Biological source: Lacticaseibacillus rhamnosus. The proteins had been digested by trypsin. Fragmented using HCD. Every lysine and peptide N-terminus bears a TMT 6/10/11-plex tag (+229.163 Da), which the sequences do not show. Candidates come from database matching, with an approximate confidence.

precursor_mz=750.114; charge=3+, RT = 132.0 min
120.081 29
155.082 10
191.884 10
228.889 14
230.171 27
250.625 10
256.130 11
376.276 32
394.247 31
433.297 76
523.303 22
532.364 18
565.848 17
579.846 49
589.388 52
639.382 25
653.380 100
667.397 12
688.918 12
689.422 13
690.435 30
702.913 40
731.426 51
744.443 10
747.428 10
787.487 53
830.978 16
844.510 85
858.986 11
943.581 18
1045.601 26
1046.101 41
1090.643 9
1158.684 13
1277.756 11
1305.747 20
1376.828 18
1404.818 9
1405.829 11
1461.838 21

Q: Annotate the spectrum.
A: 376.276 y1 | 433.297 y2 | 532.364 y3 | 589.388 y4 | 690.435 y5 | 787.487 y6 | 394.247 y6²⁺ | 844.510 y7 | 943.581 y8 | 1090.643 y9 | 1045.601 b8 | 523.303 b8²⁺ | 1158.684 b9 | 579.846 b9²⁺ | 1305.747 b10 | 653.380 b10²⁺ | 1404.818 b11 | 702.913 b11²⁺ | 1461.838 b12 | 731.426 b12²⁺ | 858.986 b15²⁺ | 1277.756 a10 | 1376.828 a11 | 744.443 parent-NH3³⁺ | 155.082 internal GP | 256.130 internal GPT | 120.081 immonium F | 230.171 intact tag | 1405.829 b11 isotope

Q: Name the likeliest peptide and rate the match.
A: TGRPIGSFLFVGPTGVGK (secure)

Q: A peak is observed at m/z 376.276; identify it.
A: The peak at m/z 376.276 comes from y1, that is, the last residue (K), charge 1+.